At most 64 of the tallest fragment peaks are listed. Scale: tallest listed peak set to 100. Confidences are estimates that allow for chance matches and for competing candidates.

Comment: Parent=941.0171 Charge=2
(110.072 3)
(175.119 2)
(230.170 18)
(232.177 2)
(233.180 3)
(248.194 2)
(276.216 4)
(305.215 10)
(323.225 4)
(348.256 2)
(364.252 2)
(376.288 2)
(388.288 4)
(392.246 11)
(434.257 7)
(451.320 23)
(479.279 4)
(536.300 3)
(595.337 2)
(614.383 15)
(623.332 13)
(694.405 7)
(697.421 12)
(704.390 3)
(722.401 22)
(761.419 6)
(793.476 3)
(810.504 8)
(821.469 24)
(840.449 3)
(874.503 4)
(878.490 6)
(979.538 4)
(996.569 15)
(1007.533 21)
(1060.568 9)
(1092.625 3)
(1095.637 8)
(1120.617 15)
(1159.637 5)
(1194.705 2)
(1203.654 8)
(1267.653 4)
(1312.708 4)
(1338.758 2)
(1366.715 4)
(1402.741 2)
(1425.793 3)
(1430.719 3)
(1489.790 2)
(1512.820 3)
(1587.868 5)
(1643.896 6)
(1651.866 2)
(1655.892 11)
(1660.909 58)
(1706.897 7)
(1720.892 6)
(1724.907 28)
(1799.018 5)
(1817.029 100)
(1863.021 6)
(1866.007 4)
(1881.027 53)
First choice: (+304.21)-SSGSVVGELM(+15.99)YK(+304.21), 0.99
Modified residues: a TMTpro tag on the N-terminus, oxidation on M10 and a TMTpro tag on K12
Elemental formula: C70[13C]14H139N15[15N]4O26S
Theoretical neutral mass: 1880.0210 Da
Error: -0.7 ppm
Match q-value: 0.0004
Source protein: Calcium-binding mitochondrial carrier protein Aralar1 (SLC25A12, A0A9F2QY69)
Protein's organism: Python bivittatus
Neutral mass: 1880.020 Da
Stretches of unproven order: none
What each peak is: 305.215 (whole tag), 364.252 (a_1), 392.246 (b_1), 451.320 (y_1), 479.279 (b_2), 536.300 (b_3), 595.337 (a_4), 614.383 (y_2), 623.332 (b_4), 694.405 (a_5), 697.421 (y_3-CH4SO), 704.390 (b_5-H2O), 722.401 (b_5), 761.419 (y_3), 793.476 (a_6), 810.504 (y_4-CH4SO), 821.469 (b_6), 874.503 (y_4), 878.490 (b_7), 979.538 (a_8), 996.569 (y_6-CH4SO), 1007.533 (b_8), 1060.568 (y_6), 1092.625 (a_9), 1095.637 (y_7-CH4SO), 1120.617 (b_9), 1159.637 (y_7), 1194.705 (y_8-CH4SO), 1203.654 (b_10-CH4SO), 1267.653 (b_10), 1338.758 (y_10-CH4SO), 1366.715 (b_11-CH4SO), 1425.793 (y_11-CH4SO), 1430.719 (b_11), 1489.790 (y_11), 1881.027 (precursor)

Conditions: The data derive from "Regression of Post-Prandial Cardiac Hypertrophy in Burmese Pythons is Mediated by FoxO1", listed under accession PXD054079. The sample originates from Python bivittatus. Conditions of this sample: material: heart ventricle tissue; mixed: pooled feeding timepoints (TMT multiplex). The digesting enzyme was trypsin. Spectra from Q Exactive HF-X. Charge deconvolution was applied to those fragments whose charge was readable.